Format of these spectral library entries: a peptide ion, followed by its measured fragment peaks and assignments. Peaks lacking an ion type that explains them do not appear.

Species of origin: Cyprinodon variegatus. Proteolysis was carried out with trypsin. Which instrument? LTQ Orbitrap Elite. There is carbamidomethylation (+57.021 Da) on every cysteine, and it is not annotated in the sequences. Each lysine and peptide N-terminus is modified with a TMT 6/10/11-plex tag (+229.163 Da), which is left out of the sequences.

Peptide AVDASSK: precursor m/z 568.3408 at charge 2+
(230.170,0.853) (whole tag)|(273.212,0.192) (a1)|(301.207,0.350) (b1)|(372.281,0.085) (a2)|(376.276,0.180) (y1)|
(400.276,0.108) (b2)|(463.308,0.080) (y2)|(515.302,0.411) (b3)|(550.341,0.096) (y3)|(558.344,0.038) (a4)|
(559.331,0.036) (precursor-H2O++)|(586.338,0.126) (b4)|(621.377,0.267) (y4)|(645.377,0.041) (a5)|(673.372,0.072) (b5)|
(732.407,0.029) (a6)|(736.402,0.185) (y5)|(760.404,0.047) (b6)|(835.470,0.142) (y6)|(1135.672,1.000) (precursor)
Certainty: 99%

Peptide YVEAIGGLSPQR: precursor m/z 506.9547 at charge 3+
(102.055,0.059) (imm E)|(143.118,0.031) (internal-IG-CO)|(157.097,0.023) (internal-SP-CO)|(167.082,0.021) (internal-SP-H2O)|(171.113,0.035) (internal-IG)|
(175.119,0.145) (y1)|(185.092,0.026) (internal-SP)|(200.619,0.041) (y3++)|(201.124,0.049) (internal-LS)|(226.119,0.097) (internal-PQ)|
(228.134,0.041) (internal-IGG)|(230.170,0.382) (whole tag)|(286.151,0.058) (y2-NH3)|(303.178,0.035) (y2)|(315.167,0.021) (internal-GGLS)|
(365.238,0.089) (a1)|(383.204,0.200) (y3-NH3)|(393.233,0.300) (b1)|(400.230,0.200) (y3)|(464.307,0.072) (a2)|
(469.250,0.047) (y4-H2O)|(470.236,0.037) (y4-NH3)|(487.262,0.249) (y4)|(492.302,0.360) (b2)|(593.349,0.142) (a3)|
(600.345,0.028) (y5)|(621.344,1.000) (b3)|(657.369,0.141) (y6)|(664.388,0.160) (a4)|(674.373,0.026) (b4-H2O)|
(692.382,0.615) (b4)|(696.378,0.054) (y7-H2O)|(714.389,0.664) (y7)|(827.469,0.045) (y8)|(919.505,0.056) (b7)
Certainty: 99%